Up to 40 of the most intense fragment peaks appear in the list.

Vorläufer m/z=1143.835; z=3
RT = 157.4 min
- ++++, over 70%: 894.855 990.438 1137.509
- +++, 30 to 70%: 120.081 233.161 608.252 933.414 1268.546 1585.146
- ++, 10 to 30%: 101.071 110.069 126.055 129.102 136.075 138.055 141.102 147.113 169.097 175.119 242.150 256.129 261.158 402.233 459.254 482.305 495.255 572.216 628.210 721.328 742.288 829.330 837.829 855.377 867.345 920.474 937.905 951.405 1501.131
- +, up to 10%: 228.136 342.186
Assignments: 990.438 -> y10, 1137.509 -> y11, 1268.546 -> y12, 233.161 -> a2, 120.081 -> imm(F), 933.414 -> y9, 608.252 -> y6, 1585.146 -> y29++, 256.129 -> int(PAS), 141.102 -> int(PA-CO), 136.075 -> imm(Y), 721.328 -> y7, 402.233 -> y4, 459.254 -> y5, 261.158 -> b2, 169.097 -> int(PA), 1501.131 -> y27++, 110.069 -> imm(H), 937.905 -> y17++, 147.113 -> y1, 129.102 -> y1-H2O, 101.071 -> imm(Q), 228.136 -> int(LN)
Leading candidate: LFPASLNQEDMHGDSEYNIMFGPDIC(mmts)GPGTK, very likely
Formula: C148H221N37O49S4
Monoisotopic mass: 3428.4822 Da
Cleavages seen: 12 of 30
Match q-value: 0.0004

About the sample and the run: The sample analysed here came from Gallus gallus. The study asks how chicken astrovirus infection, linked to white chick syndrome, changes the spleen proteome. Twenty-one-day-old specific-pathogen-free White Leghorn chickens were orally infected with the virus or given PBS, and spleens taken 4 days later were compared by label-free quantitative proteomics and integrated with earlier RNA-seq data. Experimental condition: strain: specific-pathogen-free White Leghorn; material: spleen; time: 4 days post-infection. The digesting enzyme was trypsin. What were the spectra measured on? Q Exactive.